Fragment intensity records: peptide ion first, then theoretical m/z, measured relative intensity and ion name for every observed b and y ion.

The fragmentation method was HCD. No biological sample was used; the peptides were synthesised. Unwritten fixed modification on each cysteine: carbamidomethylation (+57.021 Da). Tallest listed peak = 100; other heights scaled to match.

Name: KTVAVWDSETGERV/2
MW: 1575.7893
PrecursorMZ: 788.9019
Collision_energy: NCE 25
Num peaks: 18
118.086 5 y(1)
230.150 19 b(2)
274.187 8 y(2)
329.218 20 b(3)
400.255 19 b(4)
499.324 68 b(5)
561.299 13 y(5)
685.403 24 b(6)
724.854 6 y(13) 2+
730.362 32 b(13) 2+
777.374 43 y(7)
800.430 27 b(7)
892.401 44 y(8)
1078.480 100 y(9)
1177.548 34 y(10)
1248.585 30 y(11)
1347.654 20 y(12)
1448.702 12 y(13)

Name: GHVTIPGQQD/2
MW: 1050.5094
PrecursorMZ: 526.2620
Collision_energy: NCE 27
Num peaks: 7
134.045 85 y(1)
262.103 40 y(2)
395.204 26 b(4)
395.714 20 b(8) 2+
508.288 70 b(5)
544.236 100 y(5)
790.421 37 b(8)

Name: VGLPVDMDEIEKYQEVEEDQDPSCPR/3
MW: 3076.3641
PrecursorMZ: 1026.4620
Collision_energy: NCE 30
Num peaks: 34
157.097 5 b(2)
175.119 2 y(1)
270.181 5 b(3)
272.172 12 y(2)
308.647 1 y(5) 2+
367.234 3 b(4)
432.202 4 y(3)
466.302 2 b(5)
519.234 2 y(4)
581.329 2 b(6)
616.287 100 y(5)
712.370 1 b(7)
731.314 13 y(6)
827.397 1 b(8)
859.373 16 y(7)
940.410 4 y(15) 2+
956.439 3 b(9)
974.400 17 y(8)
1004.931 4 y(16) 2+
1061.473 2 y(17) 2+
1103.442 16 y(9)
1125.995 3 y(18) 2+
1183.508 4 y(19) 2+
1198.566 2 b(11)
1232.485 21 y(10)
1249.028 5 y(20) 2+
1306.542 8 y(21) 2+
1331.553 11 y(11)
1356.076 3 y(22) 2+
1404.602 10 y(23) 2+
1460.596 6 y(12)
1489.724 1 b(13)
1588.654 2 y(13)
1751.718 2 y(14)

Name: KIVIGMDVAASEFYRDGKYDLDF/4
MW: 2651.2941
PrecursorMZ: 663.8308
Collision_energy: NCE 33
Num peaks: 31
166.086 52 y(1)
242.186 6 b(2)
281.113 20 y(2)
341.255 24 b(3)
379.217 3 b(7) 2+
394.197 3 y(3)
428.752 2 b(8) 2+
454.339 17 b(4)
509.224 2 y(4)
511.360 22 b(5)
523.240 2 y(12) 3+
564.770 3 y(9) 2+
618.314 1 b(17) 3+
642.401 13 b(6)
646.301 5 y(10) 2+
672.288 2 y(5)
715.366 1 b(19) 3+
719.836 10 y(11) 2+
757.428 100 b(7)
784.357 10 y(12) 2+
827.873 35 y(13) 2+
829.746 2 b(22) 3+
856.496 27 b(8)
863.391 44 y(14) 2+
898.910 42 y(15) 2+
927.533 7 b(9)
948.444 5 y(16) 2+
998.570 1 b(10)
1005.958 3 y(17) 2+
1128.532 3 y(9)
1291.595 2 y(10)

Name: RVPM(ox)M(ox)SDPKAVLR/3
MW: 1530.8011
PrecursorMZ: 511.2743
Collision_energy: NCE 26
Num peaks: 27
175.119 1 y(1)
177.118 1 b(3) 2+
250.636 1 b(4) 2+
256.177 2 b(2)
288.203 1 y(2)
293.705 1 y(5) 2+
324.154 1 b(5) 2+
342.232 100 y(6) 2+
367.670 1 b(6) 2+
387.271 1 y(3)
399.745 1 y(7) 2+
425.183 1 b(7) 2+
443.261 1 y(8) 2+
458.309 11 y(4)
500.265 1 b(4)
516.779 1 y(9) 2+
573.276 1 b(10) 2+
586.404 3 y(5)
622.810 1 b(11) 2+
638.823 1 y(11) 2+
679.352 1 b(12) 2+
683.456 2 y(6)
688.357 1 y(12) 2+
734.332 1 b(6)
798.483 1 y(7)
849.359 18 b(7)
885.515 1 y(8)